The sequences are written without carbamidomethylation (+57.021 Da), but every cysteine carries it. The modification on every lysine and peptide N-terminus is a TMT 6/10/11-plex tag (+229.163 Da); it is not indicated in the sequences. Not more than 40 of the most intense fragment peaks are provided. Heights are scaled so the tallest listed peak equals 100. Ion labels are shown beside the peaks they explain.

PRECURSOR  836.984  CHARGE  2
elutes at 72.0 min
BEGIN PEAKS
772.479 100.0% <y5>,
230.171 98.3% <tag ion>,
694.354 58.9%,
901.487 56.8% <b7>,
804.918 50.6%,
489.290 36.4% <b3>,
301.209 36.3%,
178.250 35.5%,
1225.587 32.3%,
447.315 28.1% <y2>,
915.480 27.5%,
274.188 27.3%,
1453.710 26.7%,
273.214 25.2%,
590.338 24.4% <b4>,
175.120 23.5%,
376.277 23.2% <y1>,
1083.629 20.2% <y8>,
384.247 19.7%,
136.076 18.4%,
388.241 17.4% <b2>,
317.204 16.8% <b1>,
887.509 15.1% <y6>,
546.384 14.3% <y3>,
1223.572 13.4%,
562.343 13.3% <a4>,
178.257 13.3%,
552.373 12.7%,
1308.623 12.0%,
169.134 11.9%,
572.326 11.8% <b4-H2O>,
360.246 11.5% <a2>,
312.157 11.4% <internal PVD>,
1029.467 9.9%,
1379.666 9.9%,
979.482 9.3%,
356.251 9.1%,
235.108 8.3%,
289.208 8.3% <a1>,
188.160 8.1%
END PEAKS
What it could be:
1) SATTPVDPEVAK | 0.99
Calculated monoisotopic mass: 1671.9449 Da | Bonds covered: 9 of 11 | Neutral mass: 1671.953 Da | Order not shown by the fragments: P5-V6, P8-E9

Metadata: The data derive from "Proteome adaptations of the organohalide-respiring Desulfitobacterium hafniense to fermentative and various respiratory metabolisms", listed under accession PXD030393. Sample source (organism): Desulfitobacterium hafniense DCB-2. Sample details: strain: DCB-2; material: cells; extract: OFF-Gel peptide fraction; fraction: 02. Digestion enzyme: trypsin. The fragmentation method was HCD, and the measurements were made on Orbitrap Fusion Lumos.